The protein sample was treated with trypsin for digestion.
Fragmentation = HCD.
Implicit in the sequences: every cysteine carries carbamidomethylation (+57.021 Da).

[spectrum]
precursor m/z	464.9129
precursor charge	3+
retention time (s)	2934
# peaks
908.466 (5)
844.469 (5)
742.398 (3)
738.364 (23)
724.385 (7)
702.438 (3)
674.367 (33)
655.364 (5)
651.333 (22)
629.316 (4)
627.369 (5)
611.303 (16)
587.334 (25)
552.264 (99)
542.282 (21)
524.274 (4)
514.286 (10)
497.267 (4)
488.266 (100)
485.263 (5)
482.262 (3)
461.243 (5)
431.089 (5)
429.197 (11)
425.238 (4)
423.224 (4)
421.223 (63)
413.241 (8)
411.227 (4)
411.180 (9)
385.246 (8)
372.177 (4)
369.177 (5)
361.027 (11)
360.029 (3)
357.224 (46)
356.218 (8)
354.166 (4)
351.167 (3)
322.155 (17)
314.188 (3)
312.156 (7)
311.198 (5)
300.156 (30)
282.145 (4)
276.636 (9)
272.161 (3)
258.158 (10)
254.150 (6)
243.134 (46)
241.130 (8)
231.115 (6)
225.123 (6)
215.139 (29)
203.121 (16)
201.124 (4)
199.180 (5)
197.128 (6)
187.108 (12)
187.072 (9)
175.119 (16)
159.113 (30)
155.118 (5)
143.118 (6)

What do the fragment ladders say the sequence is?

Precursor m/z 464.9129, charge 3+, neutral mass 1391.717 Da.

y series from the C-terminal end, starting value H2O + H+ (19.018):
y1 175.119: +156.101 = R
y2 322.155: +147.036 = M(+15.99)
y3 421.223: +99.068 = V
y4 552.264: +131.041 = M
y5 651.333: +99.069 = V
y6 738.364: +87.031 = S
y8 908.466: +170.102 = a gap consistent with A + V, or G + L/I
What remains between the final y ion and the whole peptide (MH+)? 484.26 = residues not identified by this step

Stepping through the b ions from the N-terminus, beginning from a proton (1.007):
b2 243.134: +242.127 = a gap consistent with E + L/I, or K + N
b3 356.218: +113.084 = L/I
b4 485.263: +129.045 = E
b5 542.282: +57.019 = G
b6 655.364: +113.082 = L/I
b7 742.398: +87.034 = S

These singly charged ions give only part of the sequence: {242.127}LEGLSVMVM[Oxidation]R. L is written for L/I.

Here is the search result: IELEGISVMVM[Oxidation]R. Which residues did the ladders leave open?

242.127: IE, 242.127 by calculation
Its calculated mass is 1391.715 Da, and the precursor gives 1391.717.

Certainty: high
What each peak is: 159.11 = int. SV-CO, 175.12 = y(1), 187.07 = int. EG, 187.11 = int. SV, 201.12 = int. IS, 203.12 = int. VM-CO, 215.14 = a(2), 225.12 = b(2)-H2O, 231.12 = int. VM, 243.13 = b(2), 258.16 = y(2)-CH4SO, 276.64 = y(4)++, 282.15 = int. LEG-H2O, 300.16 = int. LEG, 322.16 = y(2), 354.17 = int. ELE-H2O, 356.22 = b(3), 357.22 = y(3)-CH4SO, 372.18 = int. ELE, 413.24 = int. LEGI, 421.22 = y(3), 429.20 = int. ELEG, 485.26 = b(4), 488.27 = y(4)-CH4SO, 514.29 = a(5), 524.27 = b(5)-H2O, 542.28 = b(5), 552.26 = y(4), 587.33 = y(5)-CH4SO, 627.37 = a(6), 651.33 = y(5), 655.36 = b(6), 674.37 = y(6)-CH4SO, 724.39 = b(7)-H2O, 738.36 = y(6), 742.40 = b(7), 844.47 = y(8)-CH4SO, 908.47 = y(8)